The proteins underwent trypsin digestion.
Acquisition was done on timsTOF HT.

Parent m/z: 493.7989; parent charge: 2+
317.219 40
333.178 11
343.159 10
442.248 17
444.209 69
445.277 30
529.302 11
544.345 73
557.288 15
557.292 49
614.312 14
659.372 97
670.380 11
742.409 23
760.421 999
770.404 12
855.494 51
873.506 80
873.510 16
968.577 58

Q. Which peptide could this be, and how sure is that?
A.
#1 LITDVQIGK - 0.99

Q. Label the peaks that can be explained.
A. 317.219 y3 | 343.159 int DVQ | 444.209 int TDVQ | 445.277 y4 | 544.345 y5 | 659.372 y6 | 670.380 b6 | 742.409 y7-H2O | 760.421 y7 | 855.494 y8-H2O | 873.506 y8

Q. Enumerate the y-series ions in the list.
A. y3, y4, y5, y6, y7 and y8.

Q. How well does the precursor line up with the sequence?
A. Error +2.5 ppm vs. calculated m/z 493.7977.

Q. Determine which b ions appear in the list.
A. b6.